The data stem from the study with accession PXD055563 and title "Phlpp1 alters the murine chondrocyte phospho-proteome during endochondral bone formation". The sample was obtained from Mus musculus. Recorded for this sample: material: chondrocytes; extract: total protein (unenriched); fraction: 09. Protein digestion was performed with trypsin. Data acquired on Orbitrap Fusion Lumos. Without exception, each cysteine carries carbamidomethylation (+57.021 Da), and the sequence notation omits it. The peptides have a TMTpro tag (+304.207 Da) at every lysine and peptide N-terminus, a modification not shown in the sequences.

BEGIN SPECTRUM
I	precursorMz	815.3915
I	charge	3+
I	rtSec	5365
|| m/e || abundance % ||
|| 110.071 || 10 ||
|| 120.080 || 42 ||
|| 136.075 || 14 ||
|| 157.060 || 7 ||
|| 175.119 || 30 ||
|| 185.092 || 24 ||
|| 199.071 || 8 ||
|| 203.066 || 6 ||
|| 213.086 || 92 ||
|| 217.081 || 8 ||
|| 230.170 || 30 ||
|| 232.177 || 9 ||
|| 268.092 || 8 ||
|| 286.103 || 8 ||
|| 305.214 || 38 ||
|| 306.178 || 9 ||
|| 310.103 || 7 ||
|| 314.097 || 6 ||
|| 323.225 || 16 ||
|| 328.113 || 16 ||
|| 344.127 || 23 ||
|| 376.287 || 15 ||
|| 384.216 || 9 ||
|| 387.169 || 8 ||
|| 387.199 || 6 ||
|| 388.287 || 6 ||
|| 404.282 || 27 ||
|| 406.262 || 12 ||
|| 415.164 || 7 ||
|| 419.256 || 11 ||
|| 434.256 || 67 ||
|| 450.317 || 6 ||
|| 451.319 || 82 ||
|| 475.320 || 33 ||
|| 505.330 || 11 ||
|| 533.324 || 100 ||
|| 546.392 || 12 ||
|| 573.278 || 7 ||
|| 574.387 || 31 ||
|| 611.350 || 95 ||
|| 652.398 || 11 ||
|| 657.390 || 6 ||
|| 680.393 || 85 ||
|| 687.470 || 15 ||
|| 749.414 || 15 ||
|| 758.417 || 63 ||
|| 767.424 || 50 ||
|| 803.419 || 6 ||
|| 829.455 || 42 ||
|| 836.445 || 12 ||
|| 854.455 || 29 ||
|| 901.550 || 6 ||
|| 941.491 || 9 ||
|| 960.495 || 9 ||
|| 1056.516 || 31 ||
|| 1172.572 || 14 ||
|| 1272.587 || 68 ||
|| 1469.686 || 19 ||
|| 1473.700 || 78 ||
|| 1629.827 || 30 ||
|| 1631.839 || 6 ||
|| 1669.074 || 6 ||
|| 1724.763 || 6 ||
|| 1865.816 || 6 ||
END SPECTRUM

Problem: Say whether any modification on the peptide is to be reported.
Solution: No, nothing to report.

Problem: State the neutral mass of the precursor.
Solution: By the relation M = (m/z − 1.00728) × 3, M is 2443.153 Da.

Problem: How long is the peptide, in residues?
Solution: The peptide is 16 residues long.

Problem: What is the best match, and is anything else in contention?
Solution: EVFSSSDTDPDMAFCK - 0.99

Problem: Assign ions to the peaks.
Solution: 533.324 b2, 611.350 y2, 213.086 int(DP), 680.393 b3, 451.319 y1, 1272.587 b9, 434.256 b1, 758.417 y3, 767.424 b4, 120.080 imm. F, 829.455 y4, 305.214 intact tag, 1056.516 b7, 854.455 b5, 185.092 int(DP-CO), 344.127 int(PDM), 328.113 int(DPD), 749.414 b4-H2O, 1172.572 y7, 836.445 b5-H2O, 406.262 a1, 505.330 a2, 652.398 a3, 960.495 y5, 306.178 y2++, 941.491 b6, 217.081 int(DT), 199.071 int(DT-H2O), 415.164 int(PDMA), 203.066 int(SD)

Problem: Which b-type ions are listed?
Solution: b1, b2, b3, b4, b5, b6, b7 and b9.

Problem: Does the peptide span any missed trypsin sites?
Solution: Missed cleavages: none.